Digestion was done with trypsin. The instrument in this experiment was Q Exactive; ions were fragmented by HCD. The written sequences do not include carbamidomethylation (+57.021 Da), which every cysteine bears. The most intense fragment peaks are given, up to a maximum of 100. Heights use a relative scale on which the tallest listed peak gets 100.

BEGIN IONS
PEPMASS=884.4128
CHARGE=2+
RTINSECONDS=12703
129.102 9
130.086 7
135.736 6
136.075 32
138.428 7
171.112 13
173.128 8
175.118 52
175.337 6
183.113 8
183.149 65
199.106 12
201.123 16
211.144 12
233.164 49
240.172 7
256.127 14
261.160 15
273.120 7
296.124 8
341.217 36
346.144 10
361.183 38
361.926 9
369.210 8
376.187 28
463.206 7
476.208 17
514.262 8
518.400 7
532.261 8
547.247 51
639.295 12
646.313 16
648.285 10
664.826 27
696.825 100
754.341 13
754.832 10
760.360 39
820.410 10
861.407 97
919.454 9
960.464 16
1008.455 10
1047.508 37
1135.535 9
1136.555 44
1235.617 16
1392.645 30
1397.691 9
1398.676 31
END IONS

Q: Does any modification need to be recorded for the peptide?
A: The answer is yes: oxidation on M6.

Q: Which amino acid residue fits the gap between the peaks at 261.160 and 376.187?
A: Here the gap is 115.027, a match for aspartate (D) with its residue mass of 115.027.

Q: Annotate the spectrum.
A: 175.118 (y1 +R), 361.183 (y3 +AD), 476.208 (y4 +D), 547.247 (y5 +A), 646.313 (y6 +V), 760.360 (y7 +N), 861.407 (y8 +T), 960.464 (y9 +V), 1047.508 (y10 +S), 1392.645 (y13 +PTM(ox)), 696.825 (y13++), 754.341 (y14++ +D), 261.160 (b2 +IF), 376.187 (b3 +D), 273.120 (y2-NH3), 639.295 (y12-H2O++), 664.826 (y13-CH4SO++), 233.164 (a2), 171.112 (internal VA), 173.128 (internal VT-CO), 183.113 (internal VT-H2O), 199.106 (internal PT), 201.123 (internal VT), 346.144 (internal PTM(ox))

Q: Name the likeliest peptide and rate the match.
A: {"IFDPTM(ox)SVTNVADADR": "confident"}

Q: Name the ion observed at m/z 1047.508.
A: m/z 1047.508, ion y10, the last 10 residues (SVTNVADADR), charge 1+.

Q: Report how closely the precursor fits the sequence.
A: Error -2.0 ppm vs. calculated m/z 884.4145.

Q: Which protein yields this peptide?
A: Band 7 domain-containing protein (TRIADDRAFT_63487, B3RKW0, Trichoplax adhaerens), residues 130 to 145.